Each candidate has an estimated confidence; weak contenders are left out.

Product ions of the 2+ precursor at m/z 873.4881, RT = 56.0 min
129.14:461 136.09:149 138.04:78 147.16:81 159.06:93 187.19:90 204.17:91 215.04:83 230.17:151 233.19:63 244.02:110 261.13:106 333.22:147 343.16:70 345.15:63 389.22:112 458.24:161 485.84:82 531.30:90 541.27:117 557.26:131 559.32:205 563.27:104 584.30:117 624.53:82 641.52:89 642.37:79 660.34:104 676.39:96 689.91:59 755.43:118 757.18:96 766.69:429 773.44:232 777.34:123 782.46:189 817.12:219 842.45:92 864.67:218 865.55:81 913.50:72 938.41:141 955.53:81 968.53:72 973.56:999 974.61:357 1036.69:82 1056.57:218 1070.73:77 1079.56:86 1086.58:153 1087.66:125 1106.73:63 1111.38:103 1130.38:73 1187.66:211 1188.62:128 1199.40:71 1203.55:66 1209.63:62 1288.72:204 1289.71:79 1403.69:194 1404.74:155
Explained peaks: y1 147.16; y2 333.22; y4 563.27; y5 676.39; y6 777.34; y8 973.56; y9 1086.58; y10 1187.66; y11 1288.72; y12 1403.69; y13²⁺ 766.69; y14²⁺ 817.12; b2 215.04; b3 343.16; b4 458.24; b5 559.32; b6 660.34; b7 773.44; b10 1070.73; y1-H2O 129.14; y8-H2O 955.53; b5-H2O 541.27; b7-H2O 755.43; a2 187.19; a5 531.30; a8 842.45; precursor-H2O²⁺ 864.67; immonium W 159.06; y8 M+1 974.61; y9 M+1 1087.66; y10 M+1 1188.62; y11 M+1 1289.71; y12 M+1 1404.74
Call: ITKDTTLPVTLTEWK
Conf.: near certain, 99%
Molecular formula: C80H132N18O25 | Matched intensity: 67% | Backbone bonds with an ion: 12 of 14 | From protein: DENN domain-containing protein 2C (Dennd2c, Q6P9P8) | Neutral mass: 1744.962 Da | Residues whose order the peaks leave open: P8-V9, T12-E13

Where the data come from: Sampled organism(s): Mus musculus. Conditions of this sample: strain: TX1072 female embryonic stem cell line or derived clone; material: embryonic stem cell nuclear extract; extract: anti-FLAG immunoprecipitation, on-bead digest. Digestion of the proteins employed trypsin. The instrument was Orbitrap Fusion, and the fragmentation method was HCD. MS2 resolution: low (0.5 m/z tolerance).